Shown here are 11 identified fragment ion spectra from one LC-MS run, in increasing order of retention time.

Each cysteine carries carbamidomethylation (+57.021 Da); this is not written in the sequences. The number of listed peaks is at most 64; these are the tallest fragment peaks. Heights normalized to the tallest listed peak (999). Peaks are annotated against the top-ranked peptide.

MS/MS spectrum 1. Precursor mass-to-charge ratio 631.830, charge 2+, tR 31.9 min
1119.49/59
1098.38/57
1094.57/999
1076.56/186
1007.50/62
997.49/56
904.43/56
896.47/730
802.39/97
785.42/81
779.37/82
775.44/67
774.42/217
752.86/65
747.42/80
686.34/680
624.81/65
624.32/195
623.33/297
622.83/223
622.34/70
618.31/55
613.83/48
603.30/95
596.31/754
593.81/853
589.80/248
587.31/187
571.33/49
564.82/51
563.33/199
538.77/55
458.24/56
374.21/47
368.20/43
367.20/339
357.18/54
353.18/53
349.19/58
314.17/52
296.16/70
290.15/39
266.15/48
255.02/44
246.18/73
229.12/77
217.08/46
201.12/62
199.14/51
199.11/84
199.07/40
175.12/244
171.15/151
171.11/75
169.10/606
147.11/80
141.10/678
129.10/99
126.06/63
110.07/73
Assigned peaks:
m/z 110.07: imm(H)
m/z 129.10: y1-H2O
m/z 141.10: a2
m/z 147.11: y1
m/z 169.10: b2
m/z 171.11: int. PT-CO
m/z 199.11: int. PT
m/z 266.15: b3
m/z 296.16: int. PPT
m/z 349.19: b4-H2O
m/z 367.20: b4
m/z 458.24: y4
m/z 538.77: y10-H2O++
m/z 587.31: y11-H2O++
m/z 596.31: y11++
m/z 622.83: parent-H2O++
m/z 623.33: parent-H2O++ 13C
m/z 686.34: y6
m/z 896.47: y8
m/z 1076.56: y10-H2O
m/z 1094.57: y10
Proposed sequence: APPTPLPMHSSK
Conf.: near certain

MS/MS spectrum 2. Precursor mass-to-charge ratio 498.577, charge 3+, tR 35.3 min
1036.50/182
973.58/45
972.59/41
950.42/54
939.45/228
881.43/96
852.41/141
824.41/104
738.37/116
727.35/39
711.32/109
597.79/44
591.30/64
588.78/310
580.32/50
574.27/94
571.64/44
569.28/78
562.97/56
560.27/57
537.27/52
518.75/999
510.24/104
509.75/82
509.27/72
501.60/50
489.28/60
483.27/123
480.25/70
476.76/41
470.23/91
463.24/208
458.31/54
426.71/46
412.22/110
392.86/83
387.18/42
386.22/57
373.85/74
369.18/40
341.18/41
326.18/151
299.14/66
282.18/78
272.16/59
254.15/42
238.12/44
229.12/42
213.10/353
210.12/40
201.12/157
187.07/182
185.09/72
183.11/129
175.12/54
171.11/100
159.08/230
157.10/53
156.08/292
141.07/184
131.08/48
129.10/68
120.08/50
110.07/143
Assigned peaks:
m/z 110.07: imm(H)
m/z 120.08: imm(F)
m/z 156.08: y1
m/z 157.10: int. PS-CO
m/z 159.08: a2
m/z 171.11: int. IG
m/z 185.09: int. PS
m/z 187.07: b2
m/z 201.12: int. DI-CO
m/z 213.10: y2
m/z 229.12: int. DI
m/z 272.16: a3
m/z 299.14: int. PSN
m/z 326.18: y3
m/z 426.71: y7++
m/z 463.24: y4
m/z 470.23: y8++
m/z 509.75: y9-H2O++
m/z 510.24: y9-NH3++
m/z 518.75: y9++
m/z 537.27: b6-H2O
m/z 560.27: y10-H2O++
m/z 569.28: y10++
m/z 574.27: y5-NH3
m/z 588.78: y11-H2O++
m/z 591.30: y5
m/z 597.79: y11++
m/z 711.32: int. PSNFQH
m/z 738.37: y6
m/z 852.41: y7
m/z 939.45: y8
m/z 1036.50: y9
Proposed sequence: ADIGTPSNFQHIGH
Conf.: near certain

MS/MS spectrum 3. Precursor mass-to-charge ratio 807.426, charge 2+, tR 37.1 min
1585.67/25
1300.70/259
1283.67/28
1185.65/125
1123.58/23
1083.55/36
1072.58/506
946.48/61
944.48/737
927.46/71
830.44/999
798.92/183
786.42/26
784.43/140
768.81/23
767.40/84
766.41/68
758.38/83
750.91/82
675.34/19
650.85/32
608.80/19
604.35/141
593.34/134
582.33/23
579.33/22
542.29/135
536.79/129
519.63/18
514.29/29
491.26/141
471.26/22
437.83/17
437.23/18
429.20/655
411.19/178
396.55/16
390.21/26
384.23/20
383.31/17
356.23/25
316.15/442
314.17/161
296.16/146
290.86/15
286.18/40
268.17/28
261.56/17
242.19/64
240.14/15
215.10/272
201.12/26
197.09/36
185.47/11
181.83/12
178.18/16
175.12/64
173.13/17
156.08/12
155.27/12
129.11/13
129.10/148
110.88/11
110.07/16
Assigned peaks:
m/z 173.13: int. TV-CO
m/z 175.12: y1
m/z 197.09: b2-H2O
m/z 201.12: int. TV
m/z 215.10: b2
m/z 242.19: int. IK
m/z 286.18: a3
m/z 296.16: b3-H2O
m/z 314.17: b3
m/z 316.15: int. TVD
m/z 356.23: int. IKN
m/z 390.21: y3
m/z 411.19: b4-H2O
m/z 429.20: b4
m/z 471.26: int. DIKN
m/z 491.26: y4
m/z 514.29: a5
m/z 536.79: y9++
m/z 542.29: b5
m/z 593.34: y10++
m/z 604.35: y5
m/z 650.85: y11++
m/z 750.91: y13++
m/z 766.41: b7-H2O
m/z 767.40: b7-NH3
m/z 784.43: b7
m/z 798.92: parent-NH3++
m/z 830.44: y7
m/z 927.46: y8-NH3
m/z 944.48: y8
m/z 1072.58: y9
m/z 1185.65: y10
m/z 1283.67: y11-NH3
m/z 1300.70: y11
Proposed sequence: (ac)-ATVDIKNPEITTNR
Conf.: very likely

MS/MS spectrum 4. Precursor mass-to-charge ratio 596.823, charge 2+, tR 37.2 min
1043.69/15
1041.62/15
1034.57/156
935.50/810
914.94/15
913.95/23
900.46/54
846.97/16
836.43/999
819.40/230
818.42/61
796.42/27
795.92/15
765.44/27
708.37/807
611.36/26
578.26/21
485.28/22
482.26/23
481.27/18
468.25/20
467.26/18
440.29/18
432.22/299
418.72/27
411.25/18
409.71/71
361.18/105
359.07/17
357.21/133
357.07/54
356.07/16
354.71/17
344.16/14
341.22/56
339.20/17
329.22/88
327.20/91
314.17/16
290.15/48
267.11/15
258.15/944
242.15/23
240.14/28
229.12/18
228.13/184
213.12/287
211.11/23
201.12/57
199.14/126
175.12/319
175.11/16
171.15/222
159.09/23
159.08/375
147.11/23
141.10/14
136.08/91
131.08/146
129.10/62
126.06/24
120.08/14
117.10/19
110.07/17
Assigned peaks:
m/z 131.08: a2
m/z 136.08: imm(Y)
m/z 159.08: b2
m/z 171.15: int. VV-CO
m/z 175.12: y1
m/z 199.14: int. VV
m/z 228.13: int. VQ
m/z 240.14: b3-H2O
m/z 242.15: int. QL
m/z 258.15: b3
m/z 290.15: y2
m/z 327.20: int. VVQ
m/z 329.22: a4
m/z 339.20: b4-H2O
m/z 341.22: int. VQL
m/z 344.16: y3-NH3
m/z 357.21: b4
m/z 361.18: y3
m/z 409.71: y7-H2O++
m/z 418.72: y7++
m/z 432.22: y4
m/z 440.29: int. VVQL
m/z 467.26: b5-H2O
m/z 468.25: y8++
m/z 485.28: b5
m/z 578.26: y5-NH3
m/z 708.37: y6
m/z 818.42: y7-H2O
m/z 819.40: y7-NH3
m/z 836.43: y7
m/z 935.50: y8
m/z 1034.57: y9
Proposed sequence: SAVVQLYAADR
Conf.: near certain

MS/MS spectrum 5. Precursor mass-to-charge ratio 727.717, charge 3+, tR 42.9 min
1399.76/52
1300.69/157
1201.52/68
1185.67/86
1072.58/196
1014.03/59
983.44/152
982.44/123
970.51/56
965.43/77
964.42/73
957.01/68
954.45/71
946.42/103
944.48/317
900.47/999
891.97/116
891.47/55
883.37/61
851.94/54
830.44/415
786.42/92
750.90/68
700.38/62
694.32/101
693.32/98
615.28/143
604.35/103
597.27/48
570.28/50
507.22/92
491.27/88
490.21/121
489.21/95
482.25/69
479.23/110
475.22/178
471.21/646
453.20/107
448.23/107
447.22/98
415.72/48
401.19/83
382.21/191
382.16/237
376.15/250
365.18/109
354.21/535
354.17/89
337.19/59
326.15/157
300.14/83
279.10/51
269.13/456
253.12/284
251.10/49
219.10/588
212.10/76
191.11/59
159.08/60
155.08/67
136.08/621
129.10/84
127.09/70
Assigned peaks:
m/z 127.09: a2
m/z 155.08: b2
m/z 269.13: b3
m/z 300.14: int. PMA
m/z 354.21: a4
m/z 365.18: b4-NH3
m/z 382.21: b4
m/z 401.19: int. PMAT
m/z 415.72: y7++
m/z 604.35: y5
m/z 615.28: int. PMATVD
m/z 700.38: y12++
m/z 750.90: y13++
m/z 786.42: y14++
m/z 830.44: y7
m/z 851.94: y15++
m/z 891.47: y16-H2O++
m/z 891.97: y16-NH3++
m/z 900.47: y16++
m/z 944.48: y8
m/z 957.01: y17++
m/z 1014.03: y18++
m/z 1072.58: y9
m/z 1185.67: y10
m/z 1300.69: y11
m/z 1399.76: y12
Proposed sequence: GPNLPMATVDIKNPEITTNR
Conf.: near certain

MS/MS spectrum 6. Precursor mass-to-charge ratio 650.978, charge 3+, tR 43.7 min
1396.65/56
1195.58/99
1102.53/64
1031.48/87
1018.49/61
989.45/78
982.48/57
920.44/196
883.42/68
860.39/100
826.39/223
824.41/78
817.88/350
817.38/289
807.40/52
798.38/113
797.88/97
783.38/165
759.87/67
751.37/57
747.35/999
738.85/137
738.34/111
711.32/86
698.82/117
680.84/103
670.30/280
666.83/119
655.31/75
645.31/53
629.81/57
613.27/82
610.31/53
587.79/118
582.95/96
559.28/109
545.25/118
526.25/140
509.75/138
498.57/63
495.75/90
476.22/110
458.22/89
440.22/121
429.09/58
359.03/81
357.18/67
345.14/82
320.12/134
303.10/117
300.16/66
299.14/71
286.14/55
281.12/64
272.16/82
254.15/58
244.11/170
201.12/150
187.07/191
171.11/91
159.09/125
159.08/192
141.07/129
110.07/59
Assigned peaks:
m/z 110.07: imm(H)
m/z 159.08: a2
m/z 159.09: imm(W)
m/z 171.11: int. IG
m/z 187.07: b2
m/z 244.11: int. GW
m/z 272.16: a3
m/z 281.12: int. PSN-H2O
m/z 286.14: int. DIG
m/z 299.14: int. PSN
m/z 300.16: b3
m/z 320.12: y2
m/z 357.18: b4
m/z 440.22: b5-H2O
m/z 458.22: b5
m/z 476.22: y4
m/z 613.27: y5
m/z 655.31: y11++
m/z 670.30: y6
m/z 698.82: y12++
m/z 711.32: int. PSNFQH
m/z 747.35: y13++
m/z 783.38: y7
m/z 797.88: y14++
m/z 798.38: y14++ 13C
m/z 807.40: b16-H2O++
m/z 817.38: y15-H2O++
m/z 817.88: y15-NH3++
m/z 826.39: y15++
m/z 920.44: y8
m/z 1031.48: b10
m/z 1195.58: y10
m/z 1396.65: y12
Proposed sequence: ADIGTPSNFQHIGHVGWD
Conf.: near certain

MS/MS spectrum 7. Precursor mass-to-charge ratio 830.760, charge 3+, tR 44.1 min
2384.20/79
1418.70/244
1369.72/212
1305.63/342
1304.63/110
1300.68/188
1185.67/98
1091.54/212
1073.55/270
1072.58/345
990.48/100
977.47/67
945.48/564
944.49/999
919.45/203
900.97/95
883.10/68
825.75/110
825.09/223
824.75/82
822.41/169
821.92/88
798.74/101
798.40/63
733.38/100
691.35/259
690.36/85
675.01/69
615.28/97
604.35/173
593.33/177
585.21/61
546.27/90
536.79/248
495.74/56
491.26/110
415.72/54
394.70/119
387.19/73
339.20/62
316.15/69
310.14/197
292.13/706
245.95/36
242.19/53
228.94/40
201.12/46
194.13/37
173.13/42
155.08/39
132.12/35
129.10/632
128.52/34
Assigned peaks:
m/z 155.08: int. GP
m/z 173.13: int. TV-CO
m/z 201.12: int. TV
m/z 242.19: int. IK
m/z 292.13: b3-H2O
m/z 310.14: b3
m/z 316.15: int. TVD
m/z 415.72: y7++
m/z 491.26: y4
m/z 536.79: y9++
m/z 593.33: y10++
m/z 604.35: y5
m/z 615.28: int. PMATVD
m/z 691.35: b7
m/z 733.38: y6
m/z 821.92: b16-H2O++
m/z 822.41: b16-NH3++
m/z 824.75: parent-H2O+++
m/z 825.09: parent-NH3+++
m/z 919.45: b9
m/z 944.49: y8
m/z 990.48: b10
m/z 1072.58: y9
m/z 1091.54: b11
m/z 1185.67: y10
m/z 1300.68: y11
m/z 1305.63: b13
m/z 1418.70: b14
Proposed sequence: PPN(deam)GPNLPMATVDIKNPEITTNR
Conf.: near certain

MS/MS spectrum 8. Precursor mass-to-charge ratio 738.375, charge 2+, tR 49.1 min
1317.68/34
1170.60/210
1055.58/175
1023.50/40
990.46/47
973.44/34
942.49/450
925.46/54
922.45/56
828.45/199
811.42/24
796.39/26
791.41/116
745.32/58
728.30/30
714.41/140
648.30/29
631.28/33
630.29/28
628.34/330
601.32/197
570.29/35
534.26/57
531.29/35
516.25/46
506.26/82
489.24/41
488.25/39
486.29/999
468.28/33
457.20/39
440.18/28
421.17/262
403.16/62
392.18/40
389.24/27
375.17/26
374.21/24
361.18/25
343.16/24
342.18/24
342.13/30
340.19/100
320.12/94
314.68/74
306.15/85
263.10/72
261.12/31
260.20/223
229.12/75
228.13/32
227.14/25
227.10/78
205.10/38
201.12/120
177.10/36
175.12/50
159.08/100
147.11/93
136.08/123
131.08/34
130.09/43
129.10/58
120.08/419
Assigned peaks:
m/z 120.08: imm(F)
m/z 129.10: y1-H2O
m/z 130.09: y1-NH3
m/z 131.08: a2
m/z 147.11: y1
m/z 159.08: b2
m/z 177.10: int. GF-CO
m/z 201.12: int. DL-CO
m/z 205.10: int. GF
m/z 227.10: int. PE
m/z 228.13: int. LN
m/z 229.12: int. DL
m/z 260.20: y2
m/z 263.10: int. FD
m/z 306.15: b3
m/z 320.12: int. GFD
m/z 340.19: int. PEL
m/z 342.13: int. DPE
m/z 342.18: int. LNN
m/z 343.16: int. DLN
m/z 389.24: y3
m/z 403.16: b4-H2O
m/z 421.17: b4
m/z 457.20: int. DLNN
m/z 468.28: y4-H2O
m/z 486.29: y4
m/z 506.26: a5
m/z 516.25: b5-H2O
m/z 534.26: b5
m/z 601.32: y5
m/z 630.29: b6-H2O
m/z 631.28: b6-NH3
m/z 648.30: b6
m/z 714.41: y6
m/z 745.32: b7-NH3
m/z 811.42: y7-NH3
m/z 828.45: y7
m/z 925.46: y8-NH3
m/z 942.49: y8
m/z 973.44: b9-NH3
m/z 990.46: b9
m/z 1055.58: y9
m/z 1170.60: y10
m/z 1317.68: y11
Proposed sequence: TGFDLNNLDPELK
Conf.: near certain

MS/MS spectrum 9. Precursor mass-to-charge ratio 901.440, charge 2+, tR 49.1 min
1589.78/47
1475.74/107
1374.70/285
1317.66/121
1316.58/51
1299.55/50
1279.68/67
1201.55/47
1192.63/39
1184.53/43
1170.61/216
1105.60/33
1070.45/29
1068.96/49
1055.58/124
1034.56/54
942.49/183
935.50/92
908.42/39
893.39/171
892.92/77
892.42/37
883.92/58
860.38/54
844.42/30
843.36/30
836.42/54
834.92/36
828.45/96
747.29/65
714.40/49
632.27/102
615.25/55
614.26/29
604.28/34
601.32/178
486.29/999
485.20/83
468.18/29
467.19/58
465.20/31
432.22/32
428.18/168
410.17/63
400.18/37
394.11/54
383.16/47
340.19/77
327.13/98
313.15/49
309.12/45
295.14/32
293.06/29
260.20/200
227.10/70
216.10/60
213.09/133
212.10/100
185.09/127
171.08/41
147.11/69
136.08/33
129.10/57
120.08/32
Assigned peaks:
m/z 120.08: imm(F)
m/z 129.10: y1-H2O
m/z 147.11: y1
m/z 185.09: a2
m/z 212.10: int. PN
m/z 213.09: b2
m/z 216.10: int. NT
m/z 227.10: int. PE
m/z 260.20: y2
m/z 295.14: int. PNT-H2O
m/z 309.12: b3-H2O
m/z 313.15: int. PNT
m/z 327.13: b3
m/z 340.19: int. PEL
m/z 400.18: a4
m/z 410.17: b4-H2O
m/z 428.18: b4
m/z 467.19: b5-H2O
m/z 485.20: b5
m/z 486.29: y4
m/z 601.32: y5
m/z 604.28: a6
m/z 614.26: b6-H2O
m/z 632.27: b6
m/z 714.40: y6
m/z 747.29: b7
m/z 828.45: y7
m/z 834.92: y15-H2O++
m/z 843.36: b8-NH3
m/z 860.38: b8
m/z 892.42: parent-H2O++
m/z 892.92: parent-NH3++
m/z 942.49: y8
m/z 1055.58: y9
m/z 1070.45: b10-H2O
m/z 1170.61: y10
m/z 1184.53: b11-NH3
m/z 1201.55: b11
m/z 1299.55: b12-NH3
m/z 1316.58: b12
m/z 1317.66: y11
m/z 1374.70: y12
m/z 1475.74: y13
m/z 1589.78: y14
Proposed sequence: DPNTGFDLNNLDPELK
Conf.: near certain

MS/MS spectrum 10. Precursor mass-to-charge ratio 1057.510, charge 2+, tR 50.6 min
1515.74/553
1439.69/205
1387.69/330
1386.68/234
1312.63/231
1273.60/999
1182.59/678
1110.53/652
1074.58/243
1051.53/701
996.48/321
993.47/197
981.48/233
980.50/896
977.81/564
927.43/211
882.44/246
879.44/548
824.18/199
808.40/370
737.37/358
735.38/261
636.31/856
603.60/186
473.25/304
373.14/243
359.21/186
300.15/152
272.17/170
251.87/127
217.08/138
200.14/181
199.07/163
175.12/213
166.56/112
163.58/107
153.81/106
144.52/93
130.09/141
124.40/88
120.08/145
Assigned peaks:
m/z 120.08: imm(F)
m/z 175.12: y1
m/z 272.17: y2
m/z 359.21: y3
m/z 473.25: y4
m/z 636.31: y5
m/z 735.38: y6
m/z 882.44: y7
m/z 996.48: y8
m/z 1110.53: y9
m/z 1273.60: y10
m/z 1386.68: y11
m/z 1387.69: y11 13C
m/z 1515.74: y12
Proposed sequence: (ac)-LWEQELYNNFVYNSPR
Conf.: near certain

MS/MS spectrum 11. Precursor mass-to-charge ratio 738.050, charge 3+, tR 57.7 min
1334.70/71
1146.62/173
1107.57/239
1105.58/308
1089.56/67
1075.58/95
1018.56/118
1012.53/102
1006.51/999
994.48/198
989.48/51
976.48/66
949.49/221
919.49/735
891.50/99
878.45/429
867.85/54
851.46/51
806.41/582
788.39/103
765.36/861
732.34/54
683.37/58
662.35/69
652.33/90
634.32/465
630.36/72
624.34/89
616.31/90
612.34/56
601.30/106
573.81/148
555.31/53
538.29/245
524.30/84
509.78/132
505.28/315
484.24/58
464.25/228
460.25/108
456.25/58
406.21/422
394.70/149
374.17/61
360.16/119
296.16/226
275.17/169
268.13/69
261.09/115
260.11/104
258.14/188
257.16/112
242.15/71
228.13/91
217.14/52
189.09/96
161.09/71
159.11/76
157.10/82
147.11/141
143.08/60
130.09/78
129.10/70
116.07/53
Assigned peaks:
m/z 129.10: y1-H2O
m/z 130.09: y1-NH3
m/z 147.11: y1
m/z 157.10: int. VG
m/z 161.09: a2
m/z 189.09: b2
m/z 228.13: int. VGA
m/z 242.15: int. GAL
m/z 257.16: y2-H2O
m/z 258.14: a3
m/z 260.11: int. MQ
m/z 261.09: int. ME
m/z 268.13: b3-H2O
m/z 275.17: y2
m/z 296.16: int. TPP
m/z 360.16: int. MEV
m/z 374.17: int. LME
m/z 406.21: y3
m/z 456.25: a5
m/z 464.25: int. PPTPA
m/z 484.24: b5
m/z 505.28: y4
m/z 555.31: int. PTSGIV
m/z 616.31: y5-H2O
m/z 624.34: a7
m/z 634.32: y5
m/z 652.33: b7
m/z 765.36: y6
m/z 878.45: y7
m/z 949.49: y8
m/z 976.48: b11-H2O
m/z 989.48: y9-NH3
m/z 994.48: b11
m/z 1006.51: y9
m/z 1012.53: y20++
m/z 1089.56: b12-H2O
m/z 1105.58: y10
m/z 1107.57: b12
m/z 1334.70: b15
Proposed sequence: STPPTPAPTSGIVGALMEVMQK
Conf.: near certain

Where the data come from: The sample is from Homo sapiens. Fragmentation method: HCD.